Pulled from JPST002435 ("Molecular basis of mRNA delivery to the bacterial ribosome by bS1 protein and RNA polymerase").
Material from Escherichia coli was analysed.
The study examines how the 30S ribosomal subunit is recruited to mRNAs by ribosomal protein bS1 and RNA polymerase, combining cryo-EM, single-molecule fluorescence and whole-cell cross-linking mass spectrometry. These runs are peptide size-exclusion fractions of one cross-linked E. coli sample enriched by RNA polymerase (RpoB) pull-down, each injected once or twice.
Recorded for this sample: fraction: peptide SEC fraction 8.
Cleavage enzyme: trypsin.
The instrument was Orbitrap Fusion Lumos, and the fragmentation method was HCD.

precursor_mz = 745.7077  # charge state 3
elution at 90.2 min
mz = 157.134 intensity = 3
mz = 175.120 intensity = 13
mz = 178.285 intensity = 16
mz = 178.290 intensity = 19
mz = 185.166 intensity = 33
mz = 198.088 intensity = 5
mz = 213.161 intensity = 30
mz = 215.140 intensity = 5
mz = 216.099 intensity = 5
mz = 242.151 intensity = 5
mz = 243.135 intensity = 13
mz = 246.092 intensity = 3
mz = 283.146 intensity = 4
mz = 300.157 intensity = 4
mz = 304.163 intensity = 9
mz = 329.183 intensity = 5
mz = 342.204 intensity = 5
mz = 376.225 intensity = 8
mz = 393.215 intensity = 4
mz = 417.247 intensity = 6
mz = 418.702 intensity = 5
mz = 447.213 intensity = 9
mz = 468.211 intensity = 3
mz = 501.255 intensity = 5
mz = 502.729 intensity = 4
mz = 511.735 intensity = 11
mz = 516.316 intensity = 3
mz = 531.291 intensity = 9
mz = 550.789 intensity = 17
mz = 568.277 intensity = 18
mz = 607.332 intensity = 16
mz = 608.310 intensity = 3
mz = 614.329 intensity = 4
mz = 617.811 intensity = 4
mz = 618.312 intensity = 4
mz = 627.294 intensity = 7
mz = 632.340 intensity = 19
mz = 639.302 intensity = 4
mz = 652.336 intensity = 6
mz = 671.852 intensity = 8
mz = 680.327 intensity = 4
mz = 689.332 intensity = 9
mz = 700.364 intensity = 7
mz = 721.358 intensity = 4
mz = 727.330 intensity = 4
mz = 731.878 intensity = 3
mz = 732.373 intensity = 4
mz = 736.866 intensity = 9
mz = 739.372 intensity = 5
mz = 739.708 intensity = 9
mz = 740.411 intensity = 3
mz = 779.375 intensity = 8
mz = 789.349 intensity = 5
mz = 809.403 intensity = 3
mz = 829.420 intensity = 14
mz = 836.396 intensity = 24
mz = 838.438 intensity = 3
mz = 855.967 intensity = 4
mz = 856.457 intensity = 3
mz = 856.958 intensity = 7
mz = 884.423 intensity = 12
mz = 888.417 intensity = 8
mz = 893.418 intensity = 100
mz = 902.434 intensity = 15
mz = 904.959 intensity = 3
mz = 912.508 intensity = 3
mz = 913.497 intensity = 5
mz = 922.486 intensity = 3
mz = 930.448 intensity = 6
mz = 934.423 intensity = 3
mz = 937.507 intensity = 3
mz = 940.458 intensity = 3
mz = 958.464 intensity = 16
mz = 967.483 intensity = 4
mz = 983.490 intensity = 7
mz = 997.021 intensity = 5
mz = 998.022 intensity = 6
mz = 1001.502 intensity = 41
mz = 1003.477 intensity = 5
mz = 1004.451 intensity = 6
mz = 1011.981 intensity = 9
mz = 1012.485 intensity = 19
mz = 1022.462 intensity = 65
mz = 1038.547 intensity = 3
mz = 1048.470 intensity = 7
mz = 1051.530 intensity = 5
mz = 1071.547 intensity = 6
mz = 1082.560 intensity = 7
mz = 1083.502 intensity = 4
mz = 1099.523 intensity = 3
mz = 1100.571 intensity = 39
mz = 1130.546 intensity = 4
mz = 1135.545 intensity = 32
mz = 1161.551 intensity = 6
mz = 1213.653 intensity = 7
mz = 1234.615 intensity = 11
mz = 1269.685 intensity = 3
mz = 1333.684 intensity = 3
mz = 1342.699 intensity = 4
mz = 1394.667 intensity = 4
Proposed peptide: VLYFESYVVIEGGM[Oxidation]TNLER
Estimated probability: 99%
Modified residues: oxidation on M14 | Elemental formula: C101H155N23O32S | Calculated monoisotopic mass: 2234.0929 Da | Precursor mass error: +3.7 ppm | Bond coverage: 16 of 18 | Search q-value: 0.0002 | Precursor neutral mass: 2234.101 Da | Order taken from the database: V1-L2, F4-E5
Assignments: 175.120 -> y1 +R, 304.163 -> y2 +E, 417.247 -> y3 +L, 531.291 -> y4 +N, 632.340 -> y5 +T, 779.375 -> y6 +M[Oxidation], 836.396 -> y7 +G, 418.702 -> y7++, 893.418 -> y8 +G, 447.213 -> y8++, 1022.462 -> y9 +E, 511.735 -> y9++, 1135.545 -> y10 +I, 568.277 -> y10++, 1234.615 -> y11 +V, 617.811 -> y11++, 1333.684 -> y12 +V, 930.448 -> y16++, 1011.981 -> y17++ +Y, 213.161 -> b2 +VL, 376.225 -> b3 +Y, 652.336 -> b5 +FE, 739.372 -> b6 +S, 902.434 -> b7 +Y, 1001.502 -> b8 +V, 1100.571 -> b9 +V, 1213.653 -> b10 +I, 1342.699 -> b11 +E, 614.329 -> y5-H2O, 829.420 -> y8-CH4SO, 958.464 -> y9-CH4SO, 1004.451 -> y9-H2O, 502.729 -> y9-H2O++, 1071.547 -> y10-CH4SO, 1269.685 -> y12-CH4SO, 1003.477 -> y17-NH3++, 721.358 -> b6-H2O, 884.423 -> b7-H2O, 983.490 -> b8-H2O, 1082.560 -> b9-H2O, 185.166 -> a2, 739.708 -> p-H2O+++, 198.088 -> internal TN-H2O, 215.140 -> internal IE-CO, 216.099 -> internal TN, 243.135 -> internal IE, 300.157 -> internal IEG, 329.183 -> internal TNL, 342.204 -> internal VIE, 618.312 -> y11++ 13C, 1012.485 -> y17++ 13C